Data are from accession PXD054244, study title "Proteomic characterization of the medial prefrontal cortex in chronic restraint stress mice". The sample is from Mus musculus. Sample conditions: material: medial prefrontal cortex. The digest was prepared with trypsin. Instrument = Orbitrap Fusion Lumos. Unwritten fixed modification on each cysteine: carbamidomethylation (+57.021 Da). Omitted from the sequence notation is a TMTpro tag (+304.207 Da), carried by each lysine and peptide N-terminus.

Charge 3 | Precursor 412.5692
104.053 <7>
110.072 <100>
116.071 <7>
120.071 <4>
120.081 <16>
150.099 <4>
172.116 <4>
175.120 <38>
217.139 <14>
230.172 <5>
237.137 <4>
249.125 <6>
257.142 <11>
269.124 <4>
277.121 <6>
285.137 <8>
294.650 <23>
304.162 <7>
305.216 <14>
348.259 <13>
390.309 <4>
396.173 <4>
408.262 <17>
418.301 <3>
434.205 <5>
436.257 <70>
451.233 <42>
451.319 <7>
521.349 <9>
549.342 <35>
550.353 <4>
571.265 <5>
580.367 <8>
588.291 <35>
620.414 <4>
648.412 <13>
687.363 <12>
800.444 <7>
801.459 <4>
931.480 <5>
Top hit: MLVHFER
Probability correct: 99%
Modifications: only the fixed ones
Calculated monoisotopic mass: 1234.6817 Da
Cleavages seen: 6 of 6
Taxon: Mus musculus
Precursor neutral mass: 1234.686 Da
Residues the ladder does not order: none
Ions assigned:
m/z 104.053: immonium M
m/z 110.072: immonium H
m/z 120.081: immonium F
m/z 175.120: y1
m/z 237.137: int VH
m/z 249.125: int FE-CO
m/z 257.142: int HF-CO
m/z 277.121: int FE
m/z 285.137: int HF
m/z 294.650: y4^2+
m/z 304.162: y2
m/z 305.216: cleaved tag
m/z 408.262: a1
m/z 434.205: y3-NH3
m/z 436.257: b1
m/z 451.233: y3
m/z 521.349: a2
m/z 549.342: b2
m/z 571.265: y4-NH3
m/z 588.291: y4
m/z 620.414: a3
m/z 648.412: b3
m/z 687.363: y5
m/z 800.444: y6